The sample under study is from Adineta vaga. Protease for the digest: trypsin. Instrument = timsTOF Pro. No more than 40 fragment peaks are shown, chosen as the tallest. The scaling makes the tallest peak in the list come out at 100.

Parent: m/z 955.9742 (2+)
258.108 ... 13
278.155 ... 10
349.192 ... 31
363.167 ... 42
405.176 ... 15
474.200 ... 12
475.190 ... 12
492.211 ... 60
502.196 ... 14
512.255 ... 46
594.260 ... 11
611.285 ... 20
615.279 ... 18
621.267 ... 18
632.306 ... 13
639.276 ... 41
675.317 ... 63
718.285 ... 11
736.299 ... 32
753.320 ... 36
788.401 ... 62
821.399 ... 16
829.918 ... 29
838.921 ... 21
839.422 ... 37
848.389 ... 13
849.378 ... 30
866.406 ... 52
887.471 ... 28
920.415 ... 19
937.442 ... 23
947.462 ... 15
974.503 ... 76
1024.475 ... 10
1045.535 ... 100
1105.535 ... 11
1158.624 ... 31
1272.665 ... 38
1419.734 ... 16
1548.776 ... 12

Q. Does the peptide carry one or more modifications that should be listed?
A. The answer is no.

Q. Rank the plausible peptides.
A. SFQEFNLASVLYYAMK (confidence 99%)

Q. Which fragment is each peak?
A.
ion	m/z
y2 +MK	278.155
y3 +A	349.192
y4 +Y	512.255
y5 +Y	675.317
y6 +L	788.401
y7 +V	887.471
y8 +S	974.503
y9 +A	1045.535
y10 +L	1158.624
y11 +N	1272.665
y12 +F	1419.734
y13 +E	1548.776
y14^2 +Q	838.921
b3 +SFQ	363.167
b4 +E	492.211
b5 +F	639.276
b6 +N	753.320
b7 +L	866.406
b8 +A	937.442
b9 +S	1024.475
y14-H2O^2	829.918
b4-H2O	474.200
b5-H2O	621.267
b6-NH3	736.299
b7-H2O	848.389
b7-NH3	849.378
b8-NH3	920.415
b10-H2O	1105.535
a5	611.285
prec-NH3^2	947.462
internal-QE	258.108
internal-FQE	405.176
y14^2 13C	839.422

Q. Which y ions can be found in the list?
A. y2, y3, y4, y5, y6, y7, y8, y9, y10, y11, y12, y13 and y14.